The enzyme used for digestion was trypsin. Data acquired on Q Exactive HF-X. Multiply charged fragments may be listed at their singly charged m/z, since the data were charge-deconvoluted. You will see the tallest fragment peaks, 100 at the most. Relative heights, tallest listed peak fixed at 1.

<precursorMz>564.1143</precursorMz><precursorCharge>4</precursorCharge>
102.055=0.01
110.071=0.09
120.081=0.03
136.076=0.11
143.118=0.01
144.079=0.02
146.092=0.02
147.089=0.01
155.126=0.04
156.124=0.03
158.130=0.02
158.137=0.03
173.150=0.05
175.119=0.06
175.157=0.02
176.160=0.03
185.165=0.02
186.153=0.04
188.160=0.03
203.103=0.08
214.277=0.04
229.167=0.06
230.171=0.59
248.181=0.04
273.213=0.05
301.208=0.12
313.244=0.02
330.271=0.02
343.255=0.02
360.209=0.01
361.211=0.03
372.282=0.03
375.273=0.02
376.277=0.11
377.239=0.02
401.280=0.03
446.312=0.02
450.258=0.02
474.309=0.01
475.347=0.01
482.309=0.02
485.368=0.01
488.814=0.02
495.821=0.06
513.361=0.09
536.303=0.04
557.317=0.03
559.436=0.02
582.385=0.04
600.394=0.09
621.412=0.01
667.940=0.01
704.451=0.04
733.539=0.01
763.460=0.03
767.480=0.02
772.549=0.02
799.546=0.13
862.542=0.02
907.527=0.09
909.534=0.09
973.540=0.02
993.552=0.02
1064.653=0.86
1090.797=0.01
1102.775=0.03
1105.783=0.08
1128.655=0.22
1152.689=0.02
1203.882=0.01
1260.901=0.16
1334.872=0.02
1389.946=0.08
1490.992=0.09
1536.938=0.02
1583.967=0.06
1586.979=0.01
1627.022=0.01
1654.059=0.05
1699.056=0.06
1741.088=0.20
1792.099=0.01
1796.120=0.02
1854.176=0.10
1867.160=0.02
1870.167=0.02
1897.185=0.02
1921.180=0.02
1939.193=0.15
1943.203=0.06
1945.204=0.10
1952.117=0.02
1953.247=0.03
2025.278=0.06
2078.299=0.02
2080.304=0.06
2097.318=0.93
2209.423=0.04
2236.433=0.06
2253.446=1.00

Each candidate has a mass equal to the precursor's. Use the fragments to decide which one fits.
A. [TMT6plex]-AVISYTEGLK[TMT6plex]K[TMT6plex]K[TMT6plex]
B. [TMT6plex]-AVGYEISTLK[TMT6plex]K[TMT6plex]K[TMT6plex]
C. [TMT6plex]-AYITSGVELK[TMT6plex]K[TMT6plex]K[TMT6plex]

Answer: A

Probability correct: 0.99
Ion assignments: E immonium = 102.055, Y immonium = 136.076, cleaved tag = 230.171, a1 = 273.213, b1 = 301.208, a2 = 372.282, y1 = 376.277, a3 = 485.368, b3 = 513.361, b4-H2O = 582.385, b4 = 600.394, y2 = 733.539, b5 = 763.460, y9-NH3++ = 862.542, b7 = 993.552, y3 = 1090.797, y4 = 1203.882, y5 = 1260.901, y6 = 1389.946, y7 = 1490.992, y8 = 1654.059, y9 = 1741.088, y10 = 1854.176, y11 = 1953.247, precursor = 2253.446